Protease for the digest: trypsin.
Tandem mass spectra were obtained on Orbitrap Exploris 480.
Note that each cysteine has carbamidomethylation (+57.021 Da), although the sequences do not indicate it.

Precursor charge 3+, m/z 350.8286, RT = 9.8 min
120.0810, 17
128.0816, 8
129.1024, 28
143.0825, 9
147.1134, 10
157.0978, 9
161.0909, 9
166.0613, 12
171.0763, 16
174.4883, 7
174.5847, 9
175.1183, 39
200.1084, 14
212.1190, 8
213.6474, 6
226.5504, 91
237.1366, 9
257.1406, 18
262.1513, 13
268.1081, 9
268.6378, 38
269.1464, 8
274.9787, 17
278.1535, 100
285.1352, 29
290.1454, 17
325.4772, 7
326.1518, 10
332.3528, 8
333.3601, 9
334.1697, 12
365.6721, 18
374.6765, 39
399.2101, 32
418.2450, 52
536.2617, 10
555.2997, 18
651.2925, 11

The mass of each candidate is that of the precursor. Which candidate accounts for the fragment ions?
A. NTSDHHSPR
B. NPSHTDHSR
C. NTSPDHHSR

Candidate C, NTSPDHHSR.

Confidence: almost certain, 99%
Peak labels:
175.1183 y1
200.1084 y3^2
262.1513 y2
268.6378 y4^2
326.1518 y5^2
365.6721 y6-18^2
374.6765 y6^2
399.2101 y3
536.2617 y4
651.2925 y5